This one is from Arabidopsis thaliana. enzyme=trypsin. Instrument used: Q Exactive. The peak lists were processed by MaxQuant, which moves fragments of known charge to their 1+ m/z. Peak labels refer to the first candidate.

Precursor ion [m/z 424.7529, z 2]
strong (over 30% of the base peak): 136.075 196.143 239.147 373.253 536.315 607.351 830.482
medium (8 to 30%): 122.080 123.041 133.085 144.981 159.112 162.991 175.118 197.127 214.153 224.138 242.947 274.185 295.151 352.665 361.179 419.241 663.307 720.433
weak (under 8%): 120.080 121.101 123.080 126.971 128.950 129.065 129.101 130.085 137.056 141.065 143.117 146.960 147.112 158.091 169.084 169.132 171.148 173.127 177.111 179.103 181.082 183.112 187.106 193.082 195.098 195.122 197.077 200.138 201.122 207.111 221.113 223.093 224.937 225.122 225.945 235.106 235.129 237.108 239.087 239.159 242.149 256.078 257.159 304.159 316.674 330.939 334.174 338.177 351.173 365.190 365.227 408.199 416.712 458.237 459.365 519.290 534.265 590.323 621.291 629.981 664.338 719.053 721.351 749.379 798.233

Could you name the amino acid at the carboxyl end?
R = arginine.

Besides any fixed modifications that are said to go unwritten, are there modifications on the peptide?
The answer is no.

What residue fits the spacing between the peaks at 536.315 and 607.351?
Peak-to-peak difference 71.036; matches alanine (A), residue mass 71.037.

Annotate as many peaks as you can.
m/z 175.12: y1
m/z 274.19: y2
m/z 373.25: y3
m/z 536.32: y4
m/z 607.35: y5
m/z 720.43: y6
m/z 242.15: b2
m/z 158.09: y1-NH3
m/z 257.16: y2-NH3
m/z 519.29: y4-NH3
m/z 590.32: y5-NH3
m/z 224.14: b2-H2O
m/z 225.12: b2-NH3
m/z 458.24: b4-H2O
m/z 214.15: a2
m/z 334.17: internal AYV
m/z 136.08: Imm-Y

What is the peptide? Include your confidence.
QLAYVVR (very high, 99%)

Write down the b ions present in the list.
b2.

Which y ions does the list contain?
y1, y2, y3, y4, y5 and y6.